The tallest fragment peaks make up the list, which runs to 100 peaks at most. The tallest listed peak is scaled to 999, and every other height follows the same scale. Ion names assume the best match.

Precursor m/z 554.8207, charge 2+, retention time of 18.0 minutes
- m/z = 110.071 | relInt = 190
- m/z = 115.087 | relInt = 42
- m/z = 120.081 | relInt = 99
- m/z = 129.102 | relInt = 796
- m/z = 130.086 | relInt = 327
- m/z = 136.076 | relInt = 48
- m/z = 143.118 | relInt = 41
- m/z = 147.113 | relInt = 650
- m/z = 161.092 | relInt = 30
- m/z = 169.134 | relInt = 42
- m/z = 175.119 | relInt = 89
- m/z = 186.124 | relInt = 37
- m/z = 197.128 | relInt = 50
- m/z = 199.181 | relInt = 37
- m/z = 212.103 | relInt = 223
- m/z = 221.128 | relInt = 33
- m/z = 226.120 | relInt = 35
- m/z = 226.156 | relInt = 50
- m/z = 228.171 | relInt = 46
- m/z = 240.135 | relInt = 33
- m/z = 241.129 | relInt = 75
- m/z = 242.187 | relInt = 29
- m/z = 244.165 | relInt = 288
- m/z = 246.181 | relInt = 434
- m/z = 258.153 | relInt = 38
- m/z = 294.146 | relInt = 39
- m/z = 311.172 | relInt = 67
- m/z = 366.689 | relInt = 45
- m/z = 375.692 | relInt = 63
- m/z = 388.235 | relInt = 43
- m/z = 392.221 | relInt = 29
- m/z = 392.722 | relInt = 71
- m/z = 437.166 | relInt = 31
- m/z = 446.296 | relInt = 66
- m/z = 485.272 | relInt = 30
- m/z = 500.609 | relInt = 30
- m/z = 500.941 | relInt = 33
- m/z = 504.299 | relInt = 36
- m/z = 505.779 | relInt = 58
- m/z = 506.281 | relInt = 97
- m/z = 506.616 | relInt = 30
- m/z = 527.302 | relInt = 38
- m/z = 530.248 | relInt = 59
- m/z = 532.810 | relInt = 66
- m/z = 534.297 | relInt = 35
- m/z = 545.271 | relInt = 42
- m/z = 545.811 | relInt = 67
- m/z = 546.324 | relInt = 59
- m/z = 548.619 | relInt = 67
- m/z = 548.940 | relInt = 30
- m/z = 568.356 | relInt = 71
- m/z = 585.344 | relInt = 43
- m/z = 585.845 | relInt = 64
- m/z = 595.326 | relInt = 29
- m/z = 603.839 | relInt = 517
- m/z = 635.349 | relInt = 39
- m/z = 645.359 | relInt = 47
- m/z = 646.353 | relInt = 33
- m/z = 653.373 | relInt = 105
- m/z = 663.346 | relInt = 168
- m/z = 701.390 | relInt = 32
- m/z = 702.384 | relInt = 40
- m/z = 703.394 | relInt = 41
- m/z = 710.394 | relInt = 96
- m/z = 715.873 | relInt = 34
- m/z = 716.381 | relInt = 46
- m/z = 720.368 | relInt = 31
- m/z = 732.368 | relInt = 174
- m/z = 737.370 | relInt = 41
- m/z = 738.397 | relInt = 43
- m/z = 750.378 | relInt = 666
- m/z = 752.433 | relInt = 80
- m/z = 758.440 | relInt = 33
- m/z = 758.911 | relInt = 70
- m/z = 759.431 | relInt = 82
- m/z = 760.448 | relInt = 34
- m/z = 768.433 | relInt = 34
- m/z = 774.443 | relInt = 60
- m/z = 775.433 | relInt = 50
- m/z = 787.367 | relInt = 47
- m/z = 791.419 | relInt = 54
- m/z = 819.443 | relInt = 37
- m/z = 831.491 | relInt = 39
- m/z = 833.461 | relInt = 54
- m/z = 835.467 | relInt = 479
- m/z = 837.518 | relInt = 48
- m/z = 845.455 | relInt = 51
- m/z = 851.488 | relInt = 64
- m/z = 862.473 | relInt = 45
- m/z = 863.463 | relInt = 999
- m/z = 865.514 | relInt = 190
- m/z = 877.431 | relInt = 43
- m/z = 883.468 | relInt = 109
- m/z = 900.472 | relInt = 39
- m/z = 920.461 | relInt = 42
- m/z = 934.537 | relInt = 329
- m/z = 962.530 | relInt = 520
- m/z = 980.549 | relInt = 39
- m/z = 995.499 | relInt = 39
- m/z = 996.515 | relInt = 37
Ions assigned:
129.10	y1-H2O
130.09	y1-NH3
136.08	imm Y
147.11	y1
228.17	y2-H2O
241.13	b2-NH3
246.18	y2
258.15	b2
366.69	b6-H2O²⁺
375.69	b6²⁺
446.30	y4
504.30	y8²⁺
545.81	p-H2O²⁺
635.35	a5
663.35	b5
732.37	b6-H2O
738.40	y6
750.38	b6
835.47	a7
845.46	b7-H2O
851.49	y7
863.46	b7
934.54	a8
962.53	b8
Proposed peptides:
- TRIYESIVK: 0.99
Modified residues: none
Calculated monoisotopic mass: 1107.6288 Da
Error: -1.8 ppm
Cleavages seen: 7 of 8
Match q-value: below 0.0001
From protein: DNA-directed RNA polymerase subunit beta (rpoB, B2UQY2)
Taxon: Akkermansia muciniphila
Observed mass: 1107.627 Da

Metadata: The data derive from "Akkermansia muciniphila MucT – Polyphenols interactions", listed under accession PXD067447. The sample under study is from Akkermansia muciniphila ATCC BAA-835. Sample conditions: strain: MucT (ATCC BAA-835); material: cells; medium: basal medium; treatment: vehicle control; time: 12 h. Cleaved with trypsin. Spectra were recorded on Orbitrap Exploris 480 using HCD fragmentation.